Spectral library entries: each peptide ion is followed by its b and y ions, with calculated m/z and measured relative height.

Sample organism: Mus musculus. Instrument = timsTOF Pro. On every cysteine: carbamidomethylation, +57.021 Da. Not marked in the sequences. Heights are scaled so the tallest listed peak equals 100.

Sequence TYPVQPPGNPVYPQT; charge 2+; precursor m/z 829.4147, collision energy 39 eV
345.177 : 100 "y3"
362.171 : 71 "b3"
461.239 : 50 "b4"
508.240 : 54 "y4"
589.298 : 17 "b5"
686.351 : 45 "b6"
704.361 : 49 "y6"
783.404 : 43 "b7"
954.468 : 64 "b9"
972.479 : 72 "y9"
1051.521 : 41 "b10"
1069.531 : 64 "y10"

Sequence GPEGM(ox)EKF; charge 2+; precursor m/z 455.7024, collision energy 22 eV
341.146 : 26 "b4"
423.224 : 24 "y3"
488.181 : 32 "b5"
570.259 : 28 "y4"
617.224 : 19 "b6"
627.281 : 86 "y5"
745.319 : 28 "b7"
756.323 : 100 "y6"

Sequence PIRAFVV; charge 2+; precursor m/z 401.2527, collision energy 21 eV
367.245 : 39 "b3"
438.282 : 55 "b4"
585.351 : 95 "b5"
591.361 : 8 "y5"
684.419 : 79 "b6"
704.445 : 100 "y6"

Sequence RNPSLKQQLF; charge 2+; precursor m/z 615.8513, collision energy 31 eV
368.204 : 9 "b3"
407.229 : 11 "y3"
455.236 : 29 "b4"
535.287 : 27 "y4"
568.320 : 94 "b5"
663.382 : 15 "y5"
696.415 : 100 "b6"
776.466 : 16 "y6"
824.474 : 33 "b7"
863.499 : 8 "y7"
952.532 : 12 "b8"
960.551 : 5 "y8"
1065.616 : 14 "b9"

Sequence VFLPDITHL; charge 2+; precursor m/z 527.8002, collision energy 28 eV
360.228 : 7 "b3"
370.208 : 51 "y3"
483.293 : 36 "y4"
598.320 : 16 "y5"
695.372 : 100 "y6"
808.456 : 41 "y7"
955.525 : 55 "y8"

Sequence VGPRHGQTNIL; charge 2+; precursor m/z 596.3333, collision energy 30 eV
410.251 : 70 "b4"
460.277 : 27 "y4"
547.310 : 100 "b5"
588.335 : 56 "y5"
604.331 : 61 "b6"
645.357 : 53 "y6"
732.390 : 80 "b7"
782.416 : 41 "y7"
833.438 : 72 "b8"
938.517 : 44 "y8"
947.481 : 59 "b9"
1035.569 : 41 "y9"
1060.565 : 37 "b10"
1092.591 : 8 "y10"

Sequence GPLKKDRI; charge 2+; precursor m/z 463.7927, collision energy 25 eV
396.261 : 11 "b4"
403.230 : 37 "y3"
524.355 : 5 "b5"
531.325 : 100 "y4"
639.382 : 13 "b6"
659.420 : 79 "y5"
772.504 : 28 "y6"
869.557 : 11 "y7"

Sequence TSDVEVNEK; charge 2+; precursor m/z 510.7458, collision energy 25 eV
304.114 : 26 "b3"
403.182 : 97 "b4"
489.267 : 65 "y4"
532.225 : 44 "b5"
618.309 : 48 "y5"
631.293 : 47 "b6"
717.378 : 100 "y6"
832.405 : 27 "y7"

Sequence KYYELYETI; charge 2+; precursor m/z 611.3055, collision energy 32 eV
362.192 : 28 "y3"
455.229 : 82 "b3"
525.255 : 52 "y4"
584.271 : 71 "b4"
697.356 : 100 "b5"
860.419 : 53 "b6"
989.461 : 54 "b7"
1090.509 : 17 "b8"

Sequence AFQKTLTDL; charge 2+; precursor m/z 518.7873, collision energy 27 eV
347.171 : 93 "b3"
461.261 : 55 "y4"
576.314 : 68 "b5"
689.398 : 51 "b6"
690.403 : 66 "y6"
790.446 : 100 "b7"
818.462 : 41 "y7"
905.473 : 29 "b8"
965.530 : 52 "y8"

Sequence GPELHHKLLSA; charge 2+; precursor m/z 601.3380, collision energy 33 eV
397.208 : 41 "b4"
403.255 : 80 "y4"
531.350 : 100 "y5"
534.267 : 75 "b5"
668.409 : 41 "y6"
671.326 : 51 "b6"
799.421 : 70 "b7"
805.468 : 97 "y7"
912.505 : 42 "b8"
1025.589 : 48 "b9"
1047.595 : 45 "y9"